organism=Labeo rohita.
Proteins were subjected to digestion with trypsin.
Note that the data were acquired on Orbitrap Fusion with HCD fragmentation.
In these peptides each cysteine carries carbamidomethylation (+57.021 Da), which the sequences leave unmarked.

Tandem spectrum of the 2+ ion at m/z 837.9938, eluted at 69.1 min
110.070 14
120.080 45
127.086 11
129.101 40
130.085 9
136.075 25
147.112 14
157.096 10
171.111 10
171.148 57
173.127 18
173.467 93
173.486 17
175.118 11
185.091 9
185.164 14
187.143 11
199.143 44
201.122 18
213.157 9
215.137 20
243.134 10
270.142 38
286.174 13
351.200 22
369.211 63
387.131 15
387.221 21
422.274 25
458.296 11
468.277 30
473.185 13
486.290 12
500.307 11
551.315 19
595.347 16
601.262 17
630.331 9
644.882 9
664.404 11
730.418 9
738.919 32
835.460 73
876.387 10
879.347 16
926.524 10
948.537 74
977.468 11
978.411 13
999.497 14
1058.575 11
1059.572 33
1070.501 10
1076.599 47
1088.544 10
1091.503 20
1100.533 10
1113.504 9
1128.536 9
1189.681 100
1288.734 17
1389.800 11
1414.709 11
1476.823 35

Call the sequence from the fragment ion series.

The precursor is at m/z 837.9938, its charge is 2+, and its neutral mass is 1673.973 Da.

y ladder (C-terminus first), start = water + proton (19.018):
y1 147.112: +128.094 = K
y3 422.274: +275.162 = possibly F + K (order not shown)
y4 551.315: +129.041 = E
y5 664.404: +113.089 = L/I
y7 835.460: +171.056 = possibly G + N (order not shown)
y8 948.537: +113.077 = L/I
y9 1076.599: +128.062 = Q
y10 1189.681: +113.082 = L/I
y12 1389.800: +200.119 = possibly L/I + S, or T + V (order not shown)
y13 1476.823: +87.023 = S
How far from the last y ion to MH+? 198.16 = an unassigned stretch

b series | from N-terminus | start H+ (1.007):
b2 199.143: +198.136 = a gap consistent with V + V
b3 286.174: +87.031 = S
b4 387.221: +101.047 = T
b5 486.290: +99.069 = V

Putting the steps together: [198.136]STVLQL[171.056]LE[275.162]K. This is not a full sequence. Mass does not tell L from I, so L stands for either.

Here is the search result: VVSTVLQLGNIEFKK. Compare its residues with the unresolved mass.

Gap 198.136 -> VV (198.137)
Gap 171.056 -> GN (171.064)
Gap 275.162 -> FK (275.163)
Its calculated mass is 1673.972 Da, and the precursor gives 1673.973.

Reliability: 0.99
Fragment assignments: Imm-F 120.080, y(1)-H2O 129.101, y(1)-NH3 130.085, y(1) 147.112, LG internal 171.111, a(2) 171.148, TV-CO internal 173.127, VL-CO internal 185.164, b(2) 199.143, TV internal 201.122, VL internal 213.157, IE-CO internal 215.137, IE internal 243.134, b(3) 286.174, b(4)-H2O 369.211, b(4) 387.221, y(3) 422.274, a(5) 458.296, b(5)-H2O 468.277, b(5) 486.290, y(4) 551.315, y(10) 2+ 595.347, y(11) 2+ 644.882, y(5) 664.404, y(13) 2+ 738.919, y(7) 835.460, y(8) 948.537, y(9)-NH3 1059.572, y(9) 1076.599, y(10) 1189.681, y(12) 1389.800, y(13) 1476.823